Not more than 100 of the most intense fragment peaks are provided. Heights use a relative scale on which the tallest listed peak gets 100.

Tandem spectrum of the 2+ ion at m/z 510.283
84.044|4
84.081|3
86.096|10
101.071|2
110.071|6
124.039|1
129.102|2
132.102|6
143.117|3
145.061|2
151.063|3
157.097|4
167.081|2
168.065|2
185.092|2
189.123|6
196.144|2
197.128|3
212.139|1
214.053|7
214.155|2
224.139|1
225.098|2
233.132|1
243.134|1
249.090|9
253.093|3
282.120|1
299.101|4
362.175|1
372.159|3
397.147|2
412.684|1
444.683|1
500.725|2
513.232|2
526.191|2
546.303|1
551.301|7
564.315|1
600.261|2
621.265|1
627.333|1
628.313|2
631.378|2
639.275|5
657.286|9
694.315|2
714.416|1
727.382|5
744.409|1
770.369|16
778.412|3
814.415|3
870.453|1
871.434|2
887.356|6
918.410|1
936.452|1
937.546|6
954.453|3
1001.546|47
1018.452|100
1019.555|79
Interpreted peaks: 84.04 imm Q-NH3; 84.08 imm K-NH3; 86.10 imm L/I; 101.07 a1; 132.10 y1; 189.12 y2; 214.16 a2; 224.14 b2-H2O; 372.16 b3-NH3; 627.33 b5-H2O; 628.31 b5-NH3; 631.38 y6; 714.42 y7-CH4SO; 727.38 b6-NH3; 744.41 b6; 778.41 y7; 814.42 b7-NH3; 870.45 b8-H2O; 871.43 b8-NH3; 1019.56 prec
Likeliest peptide: QLM(ox)KQVSGL
Reliability: strong, 90%
Bonds covered: 5 of 8 | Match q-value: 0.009 | Protein's organism: Homo sapiens

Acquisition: Sampled organism(s): Homo sapiens. Prep note: protease digestion skipped. Instrument | Orbitrap Fusion.